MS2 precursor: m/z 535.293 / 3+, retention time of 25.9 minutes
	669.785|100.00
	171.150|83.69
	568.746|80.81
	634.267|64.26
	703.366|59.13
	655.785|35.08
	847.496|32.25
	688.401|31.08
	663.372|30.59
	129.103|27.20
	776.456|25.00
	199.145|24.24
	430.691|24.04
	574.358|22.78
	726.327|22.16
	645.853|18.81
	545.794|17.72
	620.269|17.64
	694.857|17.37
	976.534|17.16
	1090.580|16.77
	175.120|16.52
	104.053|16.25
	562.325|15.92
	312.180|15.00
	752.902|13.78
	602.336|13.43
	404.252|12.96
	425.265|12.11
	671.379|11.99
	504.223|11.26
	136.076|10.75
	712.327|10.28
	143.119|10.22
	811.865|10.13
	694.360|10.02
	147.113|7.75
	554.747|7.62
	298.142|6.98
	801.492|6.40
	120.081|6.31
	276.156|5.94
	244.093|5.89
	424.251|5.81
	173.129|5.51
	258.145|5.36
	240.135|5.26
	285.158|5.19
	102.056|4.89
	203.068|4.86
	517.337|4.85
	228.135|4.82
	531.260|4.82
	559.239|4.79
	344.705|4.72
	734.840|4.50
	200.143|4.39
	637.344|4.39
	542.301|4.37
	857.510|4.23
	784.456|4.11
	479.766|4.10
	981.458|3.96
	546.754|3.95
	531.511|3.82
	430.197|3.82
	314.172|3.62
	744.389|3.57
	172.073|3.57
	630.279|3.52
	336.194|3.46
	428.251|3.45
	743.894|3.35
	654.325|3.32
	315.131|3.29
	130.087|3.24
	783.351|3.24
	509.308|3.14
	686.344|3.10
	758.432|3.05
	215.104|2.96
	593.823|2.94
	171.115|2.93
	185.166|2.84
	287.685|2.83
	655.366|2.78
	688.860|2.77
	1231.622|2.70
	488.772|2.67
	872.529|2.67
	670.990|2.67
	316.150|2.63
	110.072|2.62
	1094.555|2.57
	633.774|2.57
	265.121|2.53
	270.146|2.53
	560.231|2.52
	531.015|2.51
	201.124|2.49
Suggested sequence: VVDSLNEALTHIHR - almost certain, 99%
Molecular formula: C69H114N22O22
Theoretical neutral mass: 1602.8478 Da
Explained intensity: 41%
Bond coverage: 13 of 13
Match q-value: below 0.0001
Protein: Gamma-glutamyl phosphate reductase (proA, A0A4P6HM51)
Location: 324-337
Explained peaks: a2 (171.150), y12 2+ (703.366), y7 (847.496), y5 (663.372), y6 (776.456), b2 (199.145), y11 2+ (645.853), y9 2+ (545.794), y12-NH3 2+ (694.857), y8 (976.534), y9 (1090.580), y1 (175.120), y4 (562.325), y2 (312.180), y13 2+ (752.902), y10 2+ (602.336), y3 (425.265), y12-H2O 2+ (694.360), int DSL-H2O (298.142), y7 2+ (424.251), immonium E (102.056), y11-NH3 2+ (637.344), y8-H2O 2+ (479.766), int DSLN (430.197), b3 (314.172), y13-NH3 2+ (744.389), y13-H2O 2+ (743.894), int NEA (315.131), y10-NH3 2+ (593.823), y8 2+ (488.772), int DSL (316.150), immonium H (110.072)

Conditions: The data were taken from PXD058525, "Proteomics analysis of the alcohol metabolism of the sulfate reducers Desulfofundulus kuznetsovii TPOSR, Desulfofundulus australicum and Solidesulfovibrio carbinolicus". Protease used: trypsin. Spectra were acquired by HCD fragmentation; the instrument was Orbitrap Exploris 480.